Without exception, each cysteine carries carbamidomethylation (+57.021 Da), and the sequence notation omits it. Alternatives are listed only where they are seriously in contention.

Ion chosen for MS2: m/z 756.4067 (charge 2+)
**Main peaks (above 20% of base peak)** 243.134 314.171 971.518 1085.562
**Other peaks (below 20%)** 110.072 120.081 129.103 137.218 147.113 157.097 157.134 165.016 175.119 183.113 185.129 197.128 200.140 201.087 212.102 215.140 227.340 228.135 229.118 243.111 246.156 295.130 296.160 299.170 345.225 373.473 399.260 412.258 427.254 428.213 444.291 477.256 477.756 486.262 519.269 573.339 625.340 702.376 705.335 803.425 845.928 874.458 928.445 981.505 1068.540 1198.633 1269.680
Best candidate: IEAINPATEEVVAR
Probability: 99%
Modified residues: none
Molecular formula: C65H110N18O23
Calculated mass: 1510.7991 Da
Error: -0.2 ppm
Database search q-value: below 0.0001
Protein match: aldehyde dehydrogenase (NAD(+)) (Pden_3260, A1B745)
Location: 21-34
Taxon: Paracoccus denitrificans
Measured neutral mass: 1510.799 Da
Fragment matches: internal AI-CO = 157.134 | y1 = 175.119 | internal AI = 185.129 | internal IN-CO = 200.140 | internal EA = 201.087 | internal NP = 212.102 | a2 = 215.140 | internal IN = 228.135 | internal EV = 229.118 | b2 = 243.134 | y2 = 246.156 | b3-H2O = 296.160 | internal AIN = 299.170 | b3 = 314.171 | y3 = 345.225 | a4 = 399.260 | b4 = 427.254 | internal EAIN = 428.213 | y4 = 444.291 | y9-H2O^2+ = 477.256 | y9-NH3^2+ = 477.756 | y9^2+ = 486.262 | y5 = 573.339 | y6 = 702.376 | y7 = 803.425 | y8 = 874.458 | y9 = 971.518 | y10 = 1085.562 | y11 = 1198.633 | y12 = 1269.680

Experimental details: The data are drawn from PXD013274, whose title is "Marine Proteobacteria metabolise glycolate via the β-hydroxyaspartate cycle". The sample material stems from Paracoccus denitrificans PD1222. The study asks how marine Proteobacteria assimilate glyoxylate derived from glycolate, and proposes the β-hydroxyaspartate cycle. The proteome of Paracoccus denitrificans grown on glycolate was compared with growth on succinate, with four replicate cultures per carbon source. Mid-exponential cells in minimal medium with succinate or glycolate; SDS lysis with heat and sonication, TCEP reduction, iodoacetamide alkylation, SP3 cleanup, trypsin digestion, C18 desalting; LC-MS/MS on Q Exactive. Recorded for this sample: strain: PD1222; material: cells; time: mid-exponential phase; extract: SDS lysate, tryptic peptides (SP3). Digest: trypsin. Measurements were performed with Q Exactive as the instrument.